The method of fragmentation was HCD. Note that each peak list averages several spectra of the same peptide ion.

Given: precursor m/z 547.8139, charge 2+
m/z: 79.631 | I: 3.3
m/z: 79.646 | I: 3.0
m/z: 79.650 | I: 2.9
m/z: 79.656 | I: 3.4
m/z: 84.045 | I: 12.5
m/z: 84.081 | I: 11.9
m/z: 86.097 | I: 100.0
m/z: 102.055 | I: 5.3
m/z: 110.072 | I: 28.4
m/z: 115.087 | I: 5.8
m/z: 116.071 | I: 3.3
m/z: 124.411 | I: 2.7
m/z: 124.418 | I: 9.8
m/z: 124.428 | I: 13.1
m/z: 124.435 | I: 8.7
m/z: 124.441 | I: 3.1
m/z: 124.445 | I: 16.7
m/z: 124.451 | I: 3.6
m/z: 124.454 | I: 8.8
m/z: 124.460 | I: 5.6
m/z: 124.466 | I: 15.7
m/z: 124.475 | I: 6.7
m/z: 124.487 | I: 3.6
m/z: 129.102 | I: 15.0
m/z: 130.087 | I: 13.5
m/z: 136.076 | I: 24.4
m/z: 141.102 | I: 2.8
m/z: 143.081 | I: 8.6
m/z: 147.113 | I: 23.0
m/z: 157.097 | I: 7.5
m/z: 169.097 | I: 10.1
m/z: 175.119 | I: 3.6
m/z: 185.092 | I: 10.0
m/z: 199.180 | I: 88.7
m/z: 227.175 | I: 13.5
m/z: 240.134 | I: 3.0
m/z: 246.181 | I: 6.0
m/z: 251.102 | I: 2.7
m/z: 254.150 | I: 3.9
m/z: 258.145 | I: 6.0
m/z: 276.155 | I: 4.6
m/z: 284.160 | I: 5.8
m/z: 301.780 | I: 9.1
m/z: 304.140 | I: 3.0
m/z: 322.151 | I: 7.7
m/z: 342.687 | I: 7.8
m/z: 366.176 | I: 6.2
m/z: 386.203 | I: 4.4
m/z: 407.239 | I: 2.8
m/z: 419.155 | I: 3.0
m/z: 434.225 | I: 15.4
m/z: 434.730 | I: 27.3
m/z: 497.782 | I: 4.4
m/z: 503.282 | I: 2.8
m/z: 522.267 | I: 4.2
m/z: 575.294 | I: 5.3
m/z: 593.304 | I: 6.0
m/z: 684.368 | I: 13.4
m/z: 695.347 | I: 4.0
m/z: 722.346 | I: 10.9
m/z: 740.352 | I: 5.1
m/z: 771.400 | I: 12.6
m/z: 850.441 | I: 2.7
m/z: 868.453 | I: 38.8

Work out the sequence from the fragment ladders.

The 2+ precursor ion, m/z 547.8139, has neutral mass 1093.613 Da.

Start at 19.018 (water plus a proton) and follow the y series from the C-terminus:
y1 147.113: +128.095 = K
y2 276.155: +129.042 = E
y4 434.225: +158.070 = possibly A + S, or G + T (order not shown)
y6 684.368: +250.143 = possibly H + L/I (order not shown)
y7 771.400: +87.032 = S
y8 868.453: +97.053 = P
Beyond the last y ion, up to the whole peptide (MH+): 226.17 = possibly L/I + L/I

Together the steps give <gap 226.17>PS<gap 250.143><gap 158.070>EK, with each open stretch written as its mass.

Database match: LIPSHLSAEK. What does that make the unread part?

- LI: calculated 226.168, observed 226.17
- HL: calculated 250.143, observed 250.143
- SA: calculated 158.069, observed 158.070
Calculated mass 1093.613 Da; observed 1093.613 Da.

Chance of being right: 0.99
Explained peaks:
| m/z | ion |
|---|---|
| 86.10 | immonium L/I |
| 199.18 | a2 |
| 868.45 | y8 |
| 110.07 | immonium H |
| 434.73 | y8^2 |
| 147.11 | y1 |
| 434.23 | y4 |
| 129.10 | y1-18 |
| 227.18 | b2 |
| 130.09 | y1-17 |
| 684.37 | y6 |
| 771.40 | y7 |
| 84.05 | immonium E-18 |
| 84.08 | immonium K-17 |
| 185.09 | internal PS |
| 342.69 | y6^2 |
| 322.15 | internal PSH |
| 157.10 | internal PS-28 |
| 258.15 | y2-18 |
| 593.30 | internal PSHLSA |
| 102.06 | immonium E |
| 276.16 | y2 |
| 386.20 | y7^2 |
| 522.27 | internal PSHLS |
| 304.14 | internal PSH-18 |
| 850.44 | y8-18 |